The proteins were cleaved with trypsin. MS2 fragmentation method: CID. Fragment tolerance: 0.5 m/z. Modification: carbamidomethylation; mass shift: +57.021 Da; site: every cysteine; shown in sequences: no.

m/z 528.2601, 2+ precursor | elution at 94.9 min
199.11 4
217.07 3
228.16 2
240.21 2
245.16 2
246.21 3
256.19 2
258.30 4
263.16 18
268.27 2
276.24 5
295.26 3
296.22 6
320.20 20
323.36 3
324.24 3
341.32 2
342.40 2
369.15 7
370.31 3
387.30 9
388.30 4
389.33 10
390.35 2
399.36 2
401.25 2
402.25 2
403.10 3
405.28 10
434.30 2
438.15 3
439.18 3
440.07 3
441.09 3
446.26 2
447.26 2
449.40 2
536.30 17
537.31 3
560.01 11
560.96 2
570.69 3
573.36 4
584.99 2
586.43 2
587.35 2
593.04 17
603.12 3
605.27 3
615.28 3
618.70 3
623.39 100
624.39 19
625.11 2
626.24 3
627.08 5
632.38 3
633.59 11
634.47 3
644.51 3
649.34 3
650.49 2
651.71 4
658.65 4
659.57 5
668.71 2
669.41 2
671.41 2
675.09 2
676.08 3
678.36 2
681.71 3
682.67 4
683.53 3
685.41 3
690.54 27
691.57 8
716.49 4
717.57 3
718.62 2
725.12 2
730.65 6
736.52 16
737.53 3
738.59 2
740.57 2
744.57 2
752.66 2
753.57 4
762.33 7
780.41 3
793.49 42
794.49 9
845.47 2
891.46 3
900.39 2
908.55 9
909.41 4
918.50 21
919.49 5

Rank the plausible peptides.
M[Oxidation]DGISFLEK (very strong)

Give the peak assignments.
276.24 [y2]; 389.33 [y3]; 536.30 [y4]; 623.39 [y5]; 736.52 [y6]; 793.49 [y7]; 908.55 [y8]; 263.16 [b2]; 320.20 [b3]; 780.41 [b7]; 245.16 [b2-H2O]; 649.34 [b6-H2O]; 405.28 [a4]; 390.35 [y3 isotope]; 537.31 [y4 isotope]; 624.39 [y5 isotope]; 737.53 [y6 isotope]; 794.49 [y7 isotope]

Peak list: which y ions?
y2, y3, y4, y5, y6, y7 and y8.

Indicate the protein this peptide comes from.
Protein-glutamate methylesterase/protein-glutamine glutaminase (cheB, P62635, Bdellovibrio bacteriovorus), residues 63 to 71.